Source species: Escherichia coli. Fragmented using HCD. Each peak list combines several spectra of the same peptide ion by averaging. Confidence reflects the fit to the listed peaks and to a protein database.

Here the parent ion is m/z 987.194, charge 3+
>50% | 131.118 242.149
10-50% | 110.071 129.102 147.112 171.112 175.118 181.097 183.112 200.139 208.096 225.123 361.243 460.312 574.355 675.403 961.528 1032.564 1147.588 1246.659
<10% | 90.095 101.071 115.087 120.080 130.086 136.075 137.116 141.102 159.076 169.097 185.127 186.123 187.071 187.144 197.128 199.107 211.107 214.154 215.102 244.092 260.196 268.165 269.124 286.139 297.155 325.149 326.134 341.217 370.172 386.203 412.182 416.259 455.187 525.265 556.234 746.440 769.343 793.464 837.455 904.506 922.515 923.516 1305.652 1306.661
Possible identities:
- NGGVAGNTTVNQK(+8.01)GR(+10.01)LQVDAGGTATNVTLK (high, 90%)
Chemical formula: C109[13C]12H209N35[15N]6O44
Intensity explained: 31%
Bonds covered: 13 of 29
Taxon: Escherichia coli
Annotation: 101.071 (imm(Q)), 129.102 (y1-18), 130.086 (y1-17), 147.112 (y1), 244.092 (internal DAG), 260.196 (y2), 286.139 (internal VDA), 341.217 (internal LQV), 361.243 (y3), 386.203 (internal ATNV), 460.312 (y4), 574.355 (y5), 675.403 (y6), 746.440 (y7), 904.506 (y9), 961.528 (y10), 1032.564 (y11), 1147.588 (y12), 1246.659 (y13), 1306.661 (b14)